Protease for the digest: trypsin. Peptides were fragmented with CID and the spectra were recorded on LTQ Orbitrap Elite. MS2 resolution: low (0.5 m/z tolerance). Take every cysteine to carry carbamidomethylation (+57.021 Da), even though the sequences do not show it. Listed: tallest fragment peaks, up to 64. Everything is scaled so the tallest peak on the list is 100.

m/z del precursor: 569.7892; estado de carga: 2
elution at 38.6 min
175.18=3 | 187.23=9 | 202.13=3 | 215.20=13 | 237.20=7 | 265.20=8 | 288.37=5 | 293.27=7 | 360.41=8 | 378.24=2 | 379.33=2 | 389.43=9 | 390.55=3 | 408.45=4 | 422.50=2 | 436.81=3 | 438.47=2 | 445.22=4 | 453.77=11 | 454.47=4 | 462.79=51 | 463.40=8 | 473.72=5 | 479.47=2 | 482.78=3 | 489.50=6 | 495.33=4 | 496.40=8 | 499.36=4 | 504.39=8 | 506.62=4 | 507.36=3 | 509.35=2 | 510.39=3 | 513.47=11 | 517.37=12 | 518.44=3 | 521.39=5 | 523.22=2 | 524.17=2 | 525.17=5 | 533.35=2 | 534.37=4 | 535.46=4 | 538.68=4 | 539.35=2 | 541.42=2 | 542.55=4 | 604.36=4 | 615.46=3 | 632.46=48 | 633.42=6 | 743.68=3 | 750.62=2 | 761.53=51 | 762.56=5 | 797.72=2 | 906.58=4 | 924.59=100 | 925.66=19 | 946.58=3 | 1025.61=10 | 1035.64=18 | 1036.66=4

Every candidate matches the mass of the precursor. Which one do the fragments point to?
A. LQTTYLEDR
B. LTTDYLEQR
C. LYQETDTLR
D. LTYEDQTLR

D

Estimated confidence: secure
Peak identities:
ion	m/z
y(1)	175.18
y(2)	288.37
y(3)	389.43
y(4)	517.37
y(5)	632.46
y(6)	761.53
y(7)	924.59
y(7)²⁺	462.79
y(8)	1025.61
y(8)²⁺	513.47
b(2)	215.20
b(3)	378.24
b(4)	507.36
y(4)-H2O	499.36
y(5)-NH3	615.46
y(7)-H2O	906.58
y(7)-H2O²⁺	453.77
y(8)-H2O²⁺	504.39
b(3)-H2O	360.41
b(5)-H2O	604.36
b(8)-H2O	946.58
a(2)	187.23
y(3) 13C	390.55
y(4) 13C	518.44
y(5) 13C	633.42
y(6) 13C	762.56
y(7) 13C	925.66